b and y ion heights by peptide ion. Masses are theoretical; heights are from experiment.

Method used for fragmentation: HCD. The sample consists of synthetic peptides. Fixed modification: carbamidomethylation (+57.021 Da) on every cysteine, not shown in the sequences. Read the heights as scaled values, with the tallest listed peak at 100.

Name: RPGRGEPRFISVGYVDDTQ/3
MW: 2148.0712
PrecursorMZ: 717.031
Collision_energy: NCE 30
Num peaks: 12
147.076 100 y1
248.124 41 y2
254.161 18 b2
327.178 53 b6^2
653.348 12 b6
676.881 6 b12^2
786.923 24 b14^2
836.458 24 b15^2
893.971 29 b16^2
948.466 12 y17^2
951.484 29 b17^2
1496.738 6 y13

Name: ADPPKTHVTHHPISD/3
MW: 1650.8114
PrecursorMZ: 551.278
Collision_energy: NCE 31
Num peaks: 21
134.045 9 y1
187.071 33 b2
221.077 29 y2
374.193 3 b7^2
431.214 37 y4
453.227 3 y8^2
509.272 4 b5
542.780 9 b10^2
568.273 9 y5
572.281 3 y10^2
611.310 9 b11^2
636.328 7 y11^2
684.855 56 y12^2
705.331 4 y6
716.378 1 b13^2
733.381 100 y13^2
747.378 4 b7
806.379 13 y7
905.448 4 y8
1042.506 1 y9
1143.554 1 y10

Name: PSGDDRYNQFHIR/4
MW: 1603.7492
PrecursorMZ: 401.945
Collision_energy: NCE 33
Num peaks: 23
175.119 52 y1
185.092 31 b2
213.135 31 y3^2
242.114 2 b3
286.669 8 y4^2
288.203 51 y2
314.638 3 b6^2
357.140 16 b4
378.537 3 y8^3
396.170 6 b7^2
416.879 17 y9^3
425.262 100 y3
453.191 10 b8^2
474.229 7 y11^3
503.239 20 y12^3
567.302 10 y8^2
572.330 43 y4
624.815 37 y9^2
682.329 25 y10^2
700.389 9 y5
710.839 47 y11^2
814.432 2 y6
905.375 3 b8

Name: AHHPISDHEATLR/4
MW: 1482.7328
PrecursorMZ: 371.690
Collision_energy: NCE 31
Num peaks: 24
173.585 5 b3^2
175.119 100 y1
209.103 51 b2
278.653 4 b5^2
288.203 20 y2
299.144 7 b8^3
342.158 5 b9^3
346.162 55 b3
363.698 35 y6^2
379.683 11 b7^2
380.200 11 y10^3
389.251 45 y3
421.212 9 y7^2
443.215 5 b4
448.212 9 b8^2
464.728 55 y8^2
471.573 5 y12^3
521.270 25 y9^2
569.796 20 y10^2
589.330 60 y5
726.389 11 y6
758.358 7 b7
841.416 5 y7
928.448 18 y8

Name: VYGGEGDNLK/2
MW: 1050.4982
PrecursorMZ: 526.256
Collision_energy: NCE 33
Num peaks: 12
147.113 4 y1
260.197 4 y2
263.139 10 b2
320.160 2 b3
374.240 11 y3
476.722 3 y9^2
489.267 3 y4
546.288 16 y5
675.331 5 y6
732.352 14 y7
789.374 100 y8
952.437 24 y9

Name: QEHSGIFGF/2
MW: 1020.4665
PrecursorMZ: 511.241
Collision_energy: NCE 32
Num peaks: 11
166.086 100 y1
223.108 79 y2
270.114 2 b5^2
326.656 2 b6^2
370.176 10 y3
395.167 8 b3
482.199 4 b4
539.221 28 b5
652.305 50 b6
799.373 16 b7
856.395 11 b8

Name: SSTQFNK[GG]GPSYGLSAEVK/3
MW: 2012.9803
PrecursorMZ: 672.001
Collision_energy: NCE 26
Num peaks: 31
147.113 11 y1
175.071 16 b2
246.181 20 y2
276.119 3 b3
375.224 5 y3
404.178 10 b4
433.735 6 y8^2
446.261 10 y4
482.728 2 b8^2
525.777 55 y10^2
533.293 33 y5
551.246 12 b5
554.288 24 y11^2
574.770 4 b10^2
646.377 19 y6
665.289 7 b6
675.357 28 y12^2
684.813 2 b12^2
703.398 100 y7
732.378 43 y13^2
805.912 71 y14^2
866.462 51 y8
869.942 16 y15^2
907.427 14 b7
920.465 29 y16^2
953.494 35 y9
964.448 20 b8
1050.547 40 y10
1107.568 48 y11
1148.533 3 b10
1368.618 2 b12

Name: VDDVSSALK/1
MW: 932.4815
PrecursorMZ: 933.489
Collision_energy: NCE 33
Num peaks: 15
147.113 25 y1
215.103 18 b2
260.197 33 y2
330.130 100 b3
331.234 33 y3
418.266 46 y4
429.198 22 b4
505.298 66 y5
516.230 9 b5
603.262 11 b6
604.366 33 y6
674.299 21 b7
719.393 28 y7
787.383 7 b8
834.420 9 y8